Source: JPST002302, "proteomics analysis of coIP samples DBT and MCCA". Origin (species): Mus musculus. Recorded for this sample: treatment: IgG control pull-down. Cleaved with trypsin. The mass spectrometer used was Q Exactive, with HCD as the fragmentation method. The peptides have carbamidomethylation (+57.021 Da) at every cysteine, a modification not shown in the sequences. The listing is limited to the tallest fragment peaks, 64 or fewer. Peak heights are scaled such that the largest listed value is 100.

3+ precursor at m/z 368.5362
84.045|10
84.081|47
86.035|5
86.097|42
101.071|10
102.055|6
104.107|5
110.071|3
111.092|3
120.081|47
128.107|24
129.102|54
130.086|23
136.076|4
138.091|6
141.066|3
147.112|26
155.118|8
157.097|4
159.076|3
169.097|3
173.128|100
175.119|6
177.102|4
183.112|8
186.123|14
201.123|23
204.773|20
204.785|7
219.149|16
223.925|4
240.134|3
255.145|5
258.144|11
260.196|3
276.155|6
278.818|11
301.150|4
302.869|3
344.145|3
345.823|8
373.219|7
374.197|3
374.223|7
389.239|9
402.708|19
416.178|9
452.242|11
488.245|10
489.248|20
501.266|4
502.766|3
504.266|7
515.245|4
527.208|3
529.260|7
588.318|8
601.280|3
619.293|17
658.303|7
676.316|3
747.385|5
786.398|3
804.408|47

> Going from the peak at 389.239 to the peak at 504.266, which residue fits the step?
Peak-to-peak difference 115.027; matches aspartate (D), residue mass 115.027.

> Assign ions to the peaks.
84.08: imm(K-NH3)
86.10: imm(L/I)
129.10: y1-H2O
130.09: y1-NH3
147.11: y1
157.10: VG internal
173.13: a2
183.11: b2-H2O
186.12: GK internal
201.12: b2
258.14: y2-H2O
276.16: y2
301.15: GKD internal
344.15: DDI internal
374.20: y6++
389.24: y3
402.71: y7++
416.18: GKDD internal
452.24: y8++
502.77: y9++
504.27: y4
601.28: y5-H2O
619.29: y5
747.39: y6
786.40: y7-H2O
804.41: y7

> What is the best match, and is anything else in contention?
VTVGKDDIQ[Deamidated]K
Match probability: 99%

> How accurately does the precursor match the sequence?
Calculated m/z: 368.5363; error: -0.2 ppm.